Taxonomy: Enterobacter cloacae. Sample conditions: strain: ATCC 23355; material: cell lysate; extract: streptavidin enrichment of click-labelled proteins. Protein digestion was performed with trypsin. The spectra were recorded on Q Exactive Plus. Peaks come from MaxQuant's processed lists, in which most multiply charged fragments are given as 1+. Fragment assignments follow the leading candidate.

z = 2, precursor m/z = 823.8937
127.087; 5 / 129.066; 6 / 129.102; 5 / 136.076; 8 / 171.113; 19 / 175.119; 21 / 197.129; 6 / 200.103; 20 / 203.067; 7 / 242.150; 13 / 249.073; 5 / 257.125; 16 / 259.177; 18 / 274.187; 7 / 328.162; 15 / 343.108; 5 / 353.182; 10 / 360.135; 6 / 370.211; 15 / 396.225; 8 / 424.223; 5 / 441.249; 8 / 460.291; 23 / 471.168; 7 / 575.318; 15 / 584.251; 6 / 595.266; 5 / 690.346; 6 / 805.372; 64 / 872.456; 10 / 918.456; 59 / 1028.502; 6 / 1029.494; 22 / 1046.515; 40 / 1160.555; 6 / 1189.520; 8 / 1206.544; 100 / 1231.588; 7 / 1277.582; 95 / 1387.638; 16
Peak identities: internal-GA at 129.066, b2 at 171.113, y1 at 175.119, internal-AQ at 200.103, internal-DS at 203.067, b3 at 242.150, internal-GAQ at 257.125, y2 at 274.187, internal-GAQA at 328.162, b4-NH3 at 353.182, internal-QAC[Carbamidomethyl] at 360.135, b4 at 370.211, b5-NH3 at 424.223, b5 at 441.249, y4 at 460.291, y5 at 575.318, b6-NH3 at 584.251, y10-NH3²⁺ at 595.266, y6 at 690.346, y7 at 805.372, y8 at 918.456, y9-H2O at 1028.502, y9-NH3 at 1029.494, y9 at 1046.515, y10-NH3 at 1189.520, y10 at 1206.544, y11 at 1277.582, y12-H2O at 1387.638
Leading candidate: LGAQAC[Carbamidomethyl]QLS[Formyl]DDSVVR
Reliability: 90%
Other contenders: none
Mods: carbamidomethylation on C6 and formylation on S9
Theoretical neutral mass: 1645.7730 Da
Mass error: -0.1 ppm
Matched intensity: 88%
Bonds covered: 12 of 14
Stretches of unproven order: L1-G2, S12-V13